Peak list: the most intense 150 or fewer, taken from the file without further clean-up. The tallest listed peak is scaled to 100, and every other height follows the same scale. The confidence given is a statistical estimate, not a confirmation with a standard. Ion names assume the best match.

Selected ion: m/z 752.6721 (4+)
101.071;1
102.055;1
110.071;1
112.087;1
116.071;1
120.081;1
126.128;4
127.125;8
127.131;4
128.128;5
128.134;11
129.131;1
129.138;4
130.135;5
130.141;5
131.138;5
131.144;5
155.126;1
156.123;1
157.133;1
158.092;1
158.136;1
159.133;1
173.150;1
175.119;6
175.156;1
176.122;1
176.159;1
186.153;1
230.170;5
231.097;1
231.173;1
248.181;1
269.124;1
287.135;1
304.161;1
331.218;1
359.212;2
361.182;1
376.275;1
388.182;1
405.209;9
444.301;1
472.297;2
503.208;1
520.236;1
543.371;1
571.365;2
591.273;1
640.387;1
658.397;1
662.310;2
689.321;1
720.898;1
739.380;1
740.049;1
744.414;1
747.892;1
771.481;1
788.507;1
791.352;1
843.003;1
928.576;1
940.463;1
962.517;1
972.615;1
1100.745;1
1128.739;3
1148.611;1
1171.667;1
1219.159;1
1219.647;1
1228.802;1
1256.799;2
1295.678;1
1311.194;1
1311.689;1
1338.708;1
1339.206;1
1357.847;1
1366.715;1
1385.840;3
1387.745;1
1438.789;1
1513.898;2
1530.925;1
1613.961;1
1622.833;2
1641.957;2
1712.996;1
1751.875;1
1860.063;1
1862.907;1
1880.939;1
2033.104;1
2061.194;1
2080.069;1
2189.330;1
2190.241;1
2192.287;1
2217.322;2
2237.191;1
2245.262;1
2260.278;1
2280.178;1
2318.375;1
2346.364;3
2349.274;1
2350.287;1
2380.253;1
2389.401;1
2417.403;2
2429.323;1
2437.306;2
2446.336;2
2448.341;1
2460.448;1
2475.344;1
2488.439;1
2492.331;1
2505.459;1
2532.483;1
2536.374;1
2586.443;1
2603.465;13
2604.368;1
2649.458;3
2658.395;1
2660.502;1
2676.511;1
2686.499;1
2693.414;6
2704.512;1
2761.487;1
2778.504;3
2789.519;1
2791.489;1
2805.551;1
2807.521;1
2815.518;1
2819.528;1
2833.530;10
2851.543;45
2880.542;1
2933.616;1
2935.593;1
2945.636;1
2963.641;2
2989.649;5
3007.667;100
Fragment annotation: [(175.119, "y1 +R"), (304.161, "y2 +E"), (405.209, "y3 +T"), (520.236, "y4 +D"), (591.273, "y5 +A"), (662.310, "y6 +A"), (791.352, "y7 +E"), (1148.611, "y8 +K[TMT6plex]"), (1295.678, "y9 +F"), (1366.715, "y10 +A"), (747.892, "y11^2+ +Q"), (1622.833, "y12 +Q"), (1751.875, "y13 +E"), (940.463, "y14^2+ +Q"), (2237.191, "y15 +K[TMT6plex]"), (2437.306, "y17 +SL"), (1219.159, "y17^2+"), (2536.374, "y18 +V"), (2649.458, "y19 +L"), (359.212, "b1 +[TMT6plex]-E"), (472.297, "b2 +L"), (571.365, "b3 +V"), (658.397, "b4 +S"), (771.481, "b5 +L"), (1128.739, "b6 +K[TMT6plex]"), (1256.799, "b7 +Q"), (1385.840, "b8 +E"), (1513.898, "b9 +Q"), (1641.957, "b10 +Q"), (1712.996, "b11 +A"), (1860.063, "b12 +F"), (2217.322, "b13 +K[TMT6plex]"), (2346.364, "b14 +E"), (2417.403, "b15 +A"), (2488.439, "b16 +A"), (2603.465, "b17 +D"), (2704.512, "b18 +T"), (158.092, "y1-NH3"), (287.135, "y2-NH3"), (388.182, "y3-NH3"), (503.208, "y4-NH3"), (739.380, "y11-NH3^2+"), (1862.907, "y14-NH3"), (640.387, "b4-H2O"), (2586.443, "b17-NH3"), (2686.499, "b18-H2O"), (331.218, "a1"), (444.301, "a2"), (543.371, "a3"), (1100.745, "a6"), (1228.802, "a7"), (1357.847, "a8"), (1613.961, "a10"), (2189.330, "a13"), (2318.375, "a14"), (2389.401, "a15"), (2460.448, "a16"), (2676.511, "a18"), (3007.667, "parent"), (101.071, "immonium Q"), (102.055, "immonium E"), (112.087, "immonium R-NH3"), (120.081, "immonium F"), (230.170, "tag ion"), (126.128, "reporter ion"), (127.125, "reporter ion"), (127.131, "reporter ion"), (128.128, "reporter ion"), (128.134, "reporter ion"), (129.131, "reporter ion"), (129.138, "reporter ion"), (130.135, "reporter ion"), (130.141, "reporter ion"), (131.138, "reporter ion"), (131.144, "reporter ion"), (176.122, "y1 isotope"), (231.173, "tag ion isotope")]
Best candidate: [TMT6plex]-ELVSLK[TMT6plex]QEQQAFK[TMT6plex]EAADTER [0.99]
Mods: a TMT 6/10/11-plex tag on the N-terminus, a TMT 6/10/11-plex tag on K6 and a TMT 6/10/11-plex tag on K13; Calculated monoisotopic mass: 3006.6594 Da; Bonds covered: 19 of 19; From protein: Cytoskeleton-associated protein 4 (CKAP4, Q07065); Organism: Homo sapiens

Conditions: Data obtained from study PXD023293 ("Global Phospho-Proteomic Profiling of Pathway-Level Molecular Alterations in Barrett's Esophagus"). Sample source (organism): Homo sapiens. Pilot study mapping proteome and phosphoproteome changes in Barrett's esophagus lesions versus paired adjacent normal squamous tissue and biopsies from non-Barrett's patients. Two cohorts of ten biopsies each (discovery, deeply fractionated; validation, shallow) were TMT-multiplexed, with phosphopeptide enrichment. Conditions of this sample: material: esophageal biopsy; multiplexed: Barrett's esophagus, paired adjacent normal and non-Barrett's control biopsies. Digestion enzyme: trypsin. Which instrument? Q Exactive HF-X. Peaks come from MaxQuant's processed lists, in which most multiply charged fragments are given as 1+.